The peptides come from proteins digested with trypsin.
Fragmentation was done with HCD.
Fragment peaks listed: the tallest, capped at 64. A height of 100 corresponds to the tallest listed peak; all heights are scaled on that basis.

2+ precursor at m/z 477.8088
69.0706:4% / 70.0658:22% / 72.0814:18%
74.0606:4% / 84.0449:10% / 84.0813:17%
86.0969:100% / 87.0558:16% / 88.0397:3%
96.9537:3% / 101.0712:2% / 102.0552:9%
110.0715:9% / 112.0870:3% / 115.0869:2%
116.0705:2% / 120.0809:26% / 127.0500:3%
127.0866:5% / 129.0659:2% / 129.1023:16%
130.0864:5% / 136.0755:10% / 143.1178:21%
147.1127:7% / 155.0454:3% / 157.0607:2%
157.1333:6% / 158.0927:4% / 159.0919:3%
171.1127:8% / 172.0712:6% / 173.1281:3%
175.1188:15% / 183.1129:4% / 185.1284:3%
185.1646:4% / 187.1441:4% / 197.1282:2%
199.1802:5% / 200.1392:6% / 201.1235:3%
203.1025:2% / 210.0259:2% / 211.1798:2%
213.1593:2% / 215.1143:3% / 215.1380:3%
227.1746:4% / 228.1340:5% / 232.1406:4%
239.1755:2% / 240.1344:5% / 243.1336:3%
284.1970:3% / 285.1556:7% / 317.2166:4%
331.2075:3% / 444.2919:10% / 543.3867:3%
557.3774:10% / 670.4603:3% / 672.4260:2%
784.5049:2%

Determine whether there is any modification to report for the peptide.
Modifications to report: none.

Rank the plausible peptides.
GLNLILVGR
Match confidence: near certain

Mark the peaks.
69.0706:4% [?] / 70.0658:22% [?] / 72.0814:18% [imm. V]
74.0606:4% [?] / 84.0449:10% [?] / 84.0813:17% [?]
86.0969:100% [imm. L/I] / 87.0558:16% [imm. N] / 88.0397:3% [?]
96.9537:3% [?] / 101.0712:2% [?] / 102.0552:9% [?]
110.0715:9% [?] / 112.0870:3% [imm. R-NH3] / 115.0869:2% [?]
116.0705:2% [?] / 120.0809:26% [?] / 127.0500:3% [?]
127.0866:5% [?] / 129.0659:2% [?] / 129.1023:16% [?]
130.0864:5% [?] / 136.0755:10% [?] / 143.1178:21% [a2]
147.1127:7% [?] / 155.0454:3% [?] / 157.0607:2% [?]
157.1333:6% [?] / 158.0927:4% [y1-NH3] / 159.0919:3% [?]
171.1127:8% [b2] / 172.0712:6% [?] / 173.1281:3% [?]
175.1188:15% [y1] / 183.1129:4% [?] / 185.1284:3% [?]
185.1646:4% [LV-CO internal] / 187.1441:4% [?] / 197.1282:2% [?]
199.1802:5% [LI-CO internal] / 200.1392:6% [LN-CO internal] / 201.1235:3% [?]
203.1025:2% [?] / 210.0259:2% [?] / 211.1798:2% [?]
213.1593:2% [LV internal] / 215.1143:3% [y2-NH3] / 215.1380:3% [?]
227.1746:4% [LI internal] / 228.1340:5% [LN internal] / 232.1406:4% [y2]
239.1755:2% [?] / 240.1344:5% [?] / 243.1336:3% [?]
284.1970:3% [?] / 285.1556:7% [b3] / 317.2166:4% [?]
331.2075:3% [y3] / 444.2919:10% [y4] / 543.3867:3% [?]
557.3774:10% [y5] / 670.4603:3% [y6] / 672.4260:2% [?]
784.5049:2% [y7]

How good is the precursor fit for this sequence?
+0.9 ppm, based on a calculated m/z of 477.8084.

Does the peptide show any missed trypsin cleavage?
Missed sites: 0.

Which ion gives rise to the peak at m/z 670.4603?
m/z 670.4603: y6, the last 6 residues (LILVGR), charge 1+.

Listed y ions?
y1, y2, y3, y4, y5, y6 and y7.